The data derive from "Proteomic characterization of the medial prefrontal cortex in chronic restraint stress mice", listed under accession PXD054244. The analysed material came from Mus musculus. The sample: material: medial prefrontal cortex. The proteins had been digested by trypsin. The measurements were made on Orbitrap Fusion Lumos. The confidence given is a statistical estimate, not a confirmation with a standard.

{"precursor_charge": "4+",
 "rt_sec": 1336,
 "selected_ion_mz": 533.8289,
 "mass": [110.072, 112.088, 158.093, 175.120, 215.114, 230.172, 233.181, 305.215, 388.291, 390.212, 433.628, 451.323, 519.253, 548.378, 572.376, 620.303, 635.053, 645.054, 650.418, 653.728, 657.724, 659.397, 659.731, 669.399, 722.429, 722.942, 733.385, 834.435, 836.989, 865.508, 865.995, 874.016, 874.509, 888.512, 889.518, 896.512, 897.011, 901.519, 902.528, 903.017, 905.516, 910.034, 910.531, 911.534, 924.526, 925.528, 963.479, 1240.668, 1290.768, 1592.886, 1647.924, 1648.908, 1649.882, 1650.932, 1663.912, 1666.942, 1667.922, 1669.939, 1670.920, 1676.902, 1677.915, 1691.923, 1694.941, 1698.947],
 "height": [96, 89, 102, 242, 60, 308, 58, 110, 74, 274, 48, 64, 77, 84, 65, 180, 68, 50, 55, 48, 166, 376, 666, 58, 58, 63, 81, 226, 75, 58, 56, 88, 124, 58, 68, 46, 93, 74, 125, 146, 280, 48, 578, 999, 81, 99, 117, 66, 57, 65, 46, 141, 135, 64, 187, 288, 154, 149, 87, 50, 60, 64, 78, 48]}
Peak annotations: 175.12 y1 +R, 390.21 y4 +SAG, 519.25 y5 +E, 620.30 y6 +T, 733.39 y7 +I, 834.44 y8 +T, 963.48 y9 +E, 433.63 b3+++ +[TMTpro]-K[TMTpro]K[TMTpro]E, 158.09 y1-NH3, 215.11 y2-NH3, 112.09 imm(R-NH3), 305.22 intact tag
Peptide matches:
- [TMTpro]-K[TMTpro]K[TMTpro]ETITESAGR: 0.99
Chemical formula: C74[13C]21H165N19[15N]6O28
Theoretical neutral mass: 2131.2783 Da
Bond coverage: 7 of 10
Taxon: Mus musculus
Observed mass: 2131.286 Da
Order not shown by the fragments: K1-K2, S8-G10